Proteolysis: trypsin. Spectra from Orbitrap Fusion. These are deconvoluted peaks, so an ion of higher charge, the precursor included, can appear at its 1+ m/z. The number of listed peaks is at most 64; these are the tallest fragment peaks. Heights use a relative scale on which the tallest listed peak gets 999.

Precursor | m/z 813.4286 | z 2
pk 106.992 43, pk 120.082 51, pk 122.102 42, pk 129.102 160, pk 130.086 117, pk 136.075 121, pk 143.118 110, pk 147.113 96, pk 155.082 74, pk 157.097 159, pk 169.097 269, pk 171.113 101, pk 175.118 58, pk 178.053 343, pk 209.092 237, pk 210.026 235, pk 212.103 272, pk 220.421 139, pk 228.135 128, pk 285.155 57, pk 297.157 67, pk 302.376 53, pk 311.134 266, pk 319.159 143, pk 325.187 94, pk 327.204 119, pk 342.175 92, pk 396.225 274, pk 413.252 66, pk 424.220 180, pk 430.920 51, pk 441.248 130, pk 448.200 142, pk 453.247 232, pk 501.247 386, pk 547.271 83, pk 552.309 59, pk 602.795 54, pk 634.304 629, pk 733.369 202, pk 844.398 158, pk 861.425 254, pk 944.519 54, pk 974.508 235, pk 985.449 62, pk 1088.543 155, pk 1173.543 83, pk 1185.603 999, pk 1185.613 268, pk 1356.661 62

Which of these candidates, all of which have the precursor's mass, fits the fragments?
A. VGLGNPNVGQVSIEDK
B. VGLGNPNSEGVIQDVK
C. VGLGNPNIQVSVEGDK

Candidate C: VGLGNPNIQVSVEGDK.

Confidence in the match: 99%
Annotation: {"147.113": "y1 +K", "319.159": "y3 +GD", "448.200": "y4 +E", "547.271": "y5 +V", "634.304": "y6 +S", "733.369": "y7 +V", "861.425": "y8 +Q", "974.508": "y9 +I", "1088.543": "y10 +N", "1185.613": "y11 +P", "1356.661": "y13 +GN", "157.097": "b2 +VG", "327.204": "b4 +LG", "441.248": "b5 +N", "130.086": "y1-NH3", "844.398": "y8-NH3", "424.220": "b5-NH3", "129.102": "a2", "413.252": "a5", "228.135": "internal GLG", "285.155": "internal LGN", "325.187": "internal PNI", "342.175": "internal GLGN", "453.247": "internal PNIQ", "552.309": "internal PNIQV"}